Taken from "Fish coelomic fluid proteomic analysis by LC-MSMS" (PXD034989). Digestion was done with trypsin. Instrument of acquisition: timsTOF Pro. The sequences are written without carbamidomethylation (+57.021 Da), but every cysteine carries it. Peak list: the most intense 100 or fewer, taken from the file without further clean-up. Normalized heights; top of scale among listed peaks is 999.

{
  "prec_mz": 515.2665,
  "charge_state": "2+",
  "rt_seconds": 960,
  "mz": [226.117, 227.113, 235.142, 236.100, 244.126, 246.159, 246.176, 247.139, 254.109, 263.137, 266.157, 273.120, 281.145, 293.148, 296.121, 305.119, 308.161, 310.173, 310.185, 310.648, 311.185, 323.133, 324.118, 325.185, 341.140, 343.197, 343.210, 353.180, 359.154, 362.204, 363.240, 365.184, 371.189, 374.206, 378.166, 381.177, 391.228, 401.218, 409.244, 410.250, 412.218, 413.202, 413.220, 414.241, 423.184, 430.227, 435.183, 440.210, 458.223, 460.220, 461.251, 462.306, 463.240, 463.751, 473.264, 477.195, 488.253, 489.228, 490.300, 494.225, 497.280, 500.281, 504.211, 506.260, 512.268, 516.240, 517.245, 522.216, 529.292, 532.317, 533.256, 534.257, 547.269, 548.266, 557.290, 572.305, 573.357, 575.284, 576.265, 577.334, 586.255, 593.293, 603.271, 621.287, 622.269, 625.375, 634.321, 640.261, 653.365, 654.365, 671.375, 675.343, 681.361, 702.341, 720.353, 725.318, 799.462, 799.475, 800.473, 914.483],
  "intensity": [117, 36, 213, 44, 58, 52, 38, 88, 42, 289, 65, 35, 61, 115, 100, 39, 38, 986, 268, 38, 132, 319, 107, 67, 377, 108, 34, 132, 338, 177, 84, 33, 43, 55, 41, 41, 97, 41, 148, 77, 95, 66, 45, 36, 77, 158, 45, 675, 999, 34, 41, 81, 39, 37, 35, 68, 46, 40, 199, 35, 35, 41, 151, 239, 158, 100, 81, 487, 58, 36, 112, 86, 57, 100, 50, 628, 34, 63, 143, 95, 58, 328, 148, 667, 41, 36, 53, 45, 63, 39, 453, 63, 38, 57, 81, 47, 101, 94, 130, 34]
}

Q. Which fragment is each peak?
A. {"310.173": "y2 +YK", "409.244": "y3 +V", "572.305": "y4 +Y", "671.375": "y5 +V", "799.475": "y6 +K", "914.483": "y7 +D", "359.154": "b3 +DDK", "458.223": "b4 +V", "621.287": "b5 +Y", "720.353": "b6 +V", "293.148": "y2-NH3", "341.140": "b3-H2O", "440.210": "b4-H2O", "603.271": "b5-H2O", "702.341": "b6-H2O", "430.227": "a4", "593.293": "a5", "506.260": "parent-H2O²⁺", "235.142": "int. VY-CO", "263.137": "int. VY", "343.197": "int. DKV", "362.204": "int. VYV", "490.300": "int. KVYV", "410.250": "y3 M+1"}

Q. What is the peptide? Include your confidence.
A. DDKVYVYK - 99%

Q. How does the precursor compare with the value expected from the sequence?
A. Calc. m/z 515.2662, error +0.6 ppm.

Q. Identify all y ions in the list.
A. y2, y3, y4, y5, y6 and y7.

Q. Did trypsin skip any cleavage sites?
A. 1 (after K3).

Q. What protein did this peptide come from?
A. Hemopexin (hpxa, A0A1S3PQV6, Salmo salar), residues 324 to 331.